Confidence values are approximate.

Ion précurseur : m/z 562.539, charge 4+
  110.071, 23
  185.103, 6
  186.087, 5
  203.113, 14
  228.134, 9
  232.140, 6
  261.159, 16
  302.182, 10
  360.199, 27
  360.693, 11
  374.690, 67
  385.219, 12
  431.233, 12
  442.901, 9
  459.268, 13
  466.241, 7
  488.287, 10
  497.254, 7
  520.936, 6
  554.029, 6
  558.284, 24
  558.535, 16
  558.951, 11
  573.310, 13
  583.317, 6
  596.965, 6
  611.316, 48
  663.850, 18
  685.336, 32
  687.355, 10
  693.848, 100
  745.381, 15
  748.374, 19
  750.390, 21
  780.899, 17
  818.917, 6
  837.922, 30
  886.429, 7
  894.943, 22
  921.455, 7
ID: REVPEHIPRPDYANNVQGR
Chance of being right: 0.99
PTMs: none | Elemental formula: C96H151N33O30 | Calculated mass: 2246.1305 Da | Intensity explained: 90% | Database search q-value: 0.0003 | Order taken from the database: R1-V3, P4-E5, P8-D11, G18-R19
Identified fragments:
232.140 y2
360.199 y3
459.268 y4
573.310 y5
687.355 y6
921.455 y8
693.848 y12++
750.390 y13++
818.917 y14++
385.219 b3
611.316 b5
748.374 b6
374.690 b6++
431.233 b7++
663.850 b11++
442.901 b11+++
745.381 b12++
497.254 b12+++
780.899 b13++
520.936 b13+++
837.922 b14++
558.951 b14+++
894.943 b15++
596.965 b15+++
685.336 y12-NH3++
886.429 b15-NH3++
583.317 a5
558.284 parent-NH3++++
186.087 int(AN)
228.134 int(VQ)
466.241 int(PRPD)
110.071 immonium H
558.535 parent-NH3++++ isotope

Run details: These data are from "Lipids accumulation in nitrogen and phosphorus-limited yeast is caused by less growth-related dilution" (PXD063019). Species listed for the study: Yarrowia lipolytica and Rhodotorula toruloides. Recorded for this sample: strain: IFO0880; material: cells; method: label-free data-dependent acquisition, Orbitrap Fusion Lumos. Proteolytic enzyme: trypsin. Fragmented using HCD.